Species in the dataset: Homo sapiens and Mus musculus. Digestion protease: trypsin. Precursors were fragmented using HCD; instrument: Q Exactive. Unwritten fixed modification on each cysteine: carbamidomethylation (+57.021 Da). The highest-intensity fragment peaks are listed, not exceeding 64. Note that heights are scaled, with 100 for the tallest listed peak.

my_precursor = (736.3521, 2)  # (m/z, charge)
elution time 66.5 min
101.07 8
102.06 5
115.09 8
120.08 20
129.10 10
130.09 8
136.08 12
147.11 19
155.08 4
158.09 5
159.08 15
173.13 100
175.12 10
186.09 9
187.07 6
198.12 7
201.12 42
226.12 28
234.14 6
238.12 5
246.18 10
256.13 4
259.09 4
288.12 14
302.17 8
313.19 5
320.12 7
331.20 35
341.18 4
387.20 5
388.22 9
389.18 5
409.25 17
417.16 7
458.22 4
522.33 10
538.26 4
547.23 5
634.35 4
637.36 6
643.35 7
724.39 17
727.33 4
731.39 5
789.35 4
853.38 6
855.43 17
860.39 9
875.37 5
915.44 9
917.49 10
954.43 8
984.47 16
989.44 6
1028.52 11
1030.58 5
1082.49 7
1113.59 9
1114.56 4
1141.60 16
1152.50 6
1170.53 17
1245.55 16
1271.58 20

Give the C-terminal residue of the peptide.
Lysine, K.

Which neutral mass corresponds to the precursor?
Mass (neutral) 1470.690 Da, computed as (m/z − 1.00728) × 2.

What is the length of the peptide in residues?
It has 13 residues.

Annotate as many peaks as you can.
102.06 → immonium E
129.10 → y1-H2O
130.09 → y1-NH3
136.08 → immonium Y
147.11 → y1
159.08 → internal TG
173.13 → a2
187.07 → internal GE
201.12 → b2
246.18 → y2
259.09 → internal EE
288.12 → internal TGE
302.17 → b3
341.18 → b4-H2O
409.25 → y3
417.16 → internal TGEE
522.33 → y4
637.36 → y5
724.39 → y6
855.43 → y7
984.47 → y8
1170.53 → y10
1271.58 → y11

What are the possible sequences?
SITGEEMSDIYVK (prob. 99%)
Apparently also in the isolation window: PQYQTWEEFSR (2+, m/z 735.83): y1 175.12, b2 226.12, y4 538.26, y6 853.38, y7 954.43, y8 1082.49, y9 1245.55